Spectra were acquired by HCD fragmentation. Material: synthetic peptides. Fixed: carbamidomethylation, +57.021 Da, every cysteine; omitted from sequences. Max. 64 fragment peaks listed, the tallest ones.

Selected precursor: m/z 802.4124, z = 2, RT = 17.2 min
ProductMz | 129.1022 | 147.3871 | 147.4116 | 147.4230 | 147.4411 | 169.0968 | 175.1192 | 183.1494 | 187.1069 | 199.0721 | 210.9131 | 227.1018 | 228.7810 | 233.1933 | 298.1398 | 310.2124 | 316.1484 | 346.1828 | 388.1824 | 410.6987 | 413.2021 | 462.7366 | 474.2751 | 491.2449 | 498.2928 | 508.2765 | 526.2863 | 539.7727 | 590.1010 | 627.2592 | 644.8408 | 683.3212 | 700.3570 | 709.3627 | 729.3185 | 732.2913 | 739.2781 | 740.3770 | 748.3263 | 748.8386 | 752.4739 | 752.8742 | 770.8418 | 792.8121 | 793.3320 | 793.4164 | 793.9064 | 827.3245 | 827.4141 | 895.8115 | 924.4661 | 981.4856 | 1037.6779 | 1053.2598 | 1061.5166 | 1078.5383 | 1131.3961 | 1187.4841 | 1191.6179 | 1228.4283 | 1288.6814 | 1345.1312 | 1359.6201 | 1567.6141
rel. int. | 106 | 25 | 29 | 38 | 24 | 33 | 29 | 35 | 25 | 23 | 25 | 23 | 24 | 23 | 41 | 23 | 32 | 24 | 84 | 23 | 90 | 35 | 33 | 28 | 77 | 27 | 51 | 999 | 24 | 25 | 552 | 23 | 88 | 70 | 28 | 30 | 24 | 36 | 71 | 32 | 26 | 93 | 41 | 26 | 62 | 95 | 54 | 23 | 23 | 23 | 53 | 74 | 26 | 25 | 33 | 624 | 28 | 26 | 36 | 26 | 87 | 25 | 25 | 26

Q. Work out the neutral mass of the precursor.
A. 1602.810 Da, from (m/z − 1.00728) × 2.

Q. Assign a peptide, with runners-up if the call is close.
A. VSEPLPGPSHEKGNR
Match confidence: near certain

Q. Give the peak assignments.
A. [(169.10, "b2-18"), (175.12, "y1"), (187.11, "b2"), (227.10, "internal-EP"), (298.14, "b3-18"), (316.15, "b3"), (346.18, "y3"), (413.20, "b4"), (462.74, "y8(2+)"), (474.28, "y4"), (491.24, "y9(2+)"), (498.29, "a5"), (508.28, "b5-18"), (526.29, "b5"), (539.77, "y10(2+)"), (644.84, "y12(2+)"), (700.36, "y13-18(2+)"), (709.36, "y13(2+)"), (740.38, "y6"), (752.87, "y14(2+)"), (793.42, "prec-18(2+)"), (793.91, "prec-17(2+)"), (827.41, "y7"), (924.47, "y8"), (981.49, "y9"), (1061.52, "y10-17"), (1078.54, "y10"), (1191.62, "y11"), (1288.68, "y12")]